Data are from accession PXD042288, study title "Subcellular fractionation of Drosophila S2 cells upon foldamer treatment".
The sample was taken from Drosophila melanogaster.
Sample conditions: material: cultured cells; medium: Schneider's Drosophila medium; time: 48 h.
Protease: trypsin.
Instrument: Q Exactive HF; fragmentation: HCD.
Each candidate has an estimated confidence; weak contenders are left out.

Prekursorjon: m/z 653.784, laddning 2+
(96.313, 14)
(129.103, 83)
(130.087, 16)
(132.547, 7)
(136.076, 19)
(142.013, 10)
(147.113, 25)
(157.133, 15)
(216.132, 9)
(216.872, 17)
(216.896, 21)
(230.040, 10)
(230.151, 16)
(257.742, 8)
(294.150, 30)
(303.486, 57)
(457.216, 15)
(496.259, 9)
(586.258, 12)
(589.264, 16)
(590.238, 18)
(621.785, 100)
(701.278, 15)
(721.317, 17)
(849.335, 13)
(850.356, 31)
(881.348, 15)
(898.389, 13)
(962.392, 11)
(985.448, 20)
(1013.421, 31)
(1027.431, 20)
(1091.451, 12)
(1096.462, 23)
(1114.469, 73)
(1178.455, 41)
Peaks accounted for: y(1) +K at 147.11, y(2) +M(ox) at 294.15, y(3) +Y at 457.22, y(4) +E at 586.26, y(5) +D at 701.28, y(7) +NF at 962.39, y(8) +E at 1091.45, y(9) +S at 1178.46, b(2) +KS at 216.13, b(6) at 721.32, b(7) +E at 850.36, b(8) +Y at 1013.42, y(1)-18 at 129.10, y(1)-17 at 130.09, y(2)-64 at 230.15, y(7)-64 at 898.39, y(8)-64 at 1027.43, y(9)-64 at 1114.47, b(5)-17 at 589.26, b(9)-64 at 1096.46, parent-64^2 at 621.79, imm Y at 136.08
Likeliest peptide: KSENFDEYM(ox)K, 99%
Modified residues: oxidation on M9 | Formula: C56H83N13O21S | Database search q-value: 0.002 | Taxon: Drosophila melanogaster | Cleavage: one end was not made by the enzyme | Order not shown by the fragments: N4-F5